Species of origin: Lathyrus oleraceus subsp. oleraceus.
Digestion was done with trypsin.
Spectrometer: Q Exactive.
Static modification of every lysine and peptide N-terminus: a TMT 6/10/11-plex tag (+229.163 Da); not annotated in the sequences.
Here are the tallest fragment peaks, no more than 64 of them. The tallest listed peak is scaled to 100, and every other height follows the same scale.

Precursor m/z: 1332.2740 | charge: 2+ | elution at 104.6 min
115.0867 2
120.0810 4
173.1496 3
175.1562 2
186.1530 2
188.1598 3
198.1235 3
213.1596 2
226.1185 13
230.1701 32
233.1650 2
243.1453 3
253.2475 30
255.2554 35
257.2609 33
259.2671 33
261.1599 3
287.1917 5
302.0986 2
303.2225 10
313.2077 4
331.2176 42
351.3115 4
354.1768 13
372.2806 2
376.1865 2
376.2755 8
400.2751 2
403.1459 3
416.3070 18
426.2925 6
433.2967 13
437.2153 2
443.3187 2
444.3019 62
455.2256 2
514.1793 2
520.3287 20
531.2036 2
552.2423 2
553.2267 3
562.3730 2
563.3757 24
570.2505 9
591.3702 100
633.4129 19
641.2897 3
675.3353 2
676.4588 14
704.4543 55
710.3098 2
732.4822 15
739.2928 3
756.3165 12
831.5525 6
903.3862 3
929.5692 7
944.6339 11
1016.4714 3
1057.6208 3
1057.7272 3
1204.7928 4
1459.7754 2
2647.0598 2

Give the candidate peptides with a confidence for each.
TIFLPQQTDADFILVVLSGK (very high)

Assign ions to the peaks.
591.37 -> b3+, 444.30 -> b2+, 704.45 -> b4+, 331.22 -> b1+, 230.17 -> cleaved tag, 563.38 -> a3+, 520.33 -> y3+, 633.41 -> y4+, 416.31 -> a2+, 732.48 -> y5+, 676.46 -> a4+, 354.18 -> int. PQQ, 226.12 -> int. PQ, 433.30 -> y2+, 944.63 -> y7+, 303.22 -> a1+, 570.25 -> int. PQQTD, 376.28 -> y1+, 929.57 -> b6+, 426.29 -> b2-H2O+, 831.55 -> y6+, 1204.79 -> y9+, 120.08 -> immonium F, 403.15 -> int. TDAD, 261.16 -> int. IF, 1057.73 -> y8+, 641.29 -> int. PQQTDA, 1057.62 -> b7+, 198.12 -> int. PQ-CO, 455.23 -> int. PQQT, 233.17 -> int. IF-CO, 302.10 -> int. DAD, 1459.78 -> b11+, 213.16 -> int. LV, 376.19 -> int. DFI

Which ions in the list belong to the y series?
y1, y2, y3, y4, y5, y6, y7, y8 and y9.

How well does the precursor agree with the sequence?
The m/z calculates to 1332.2748, so the error is -0.6 ppm.

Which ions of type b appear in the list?
b1, b2, b3, b4, b6, b7 and b11.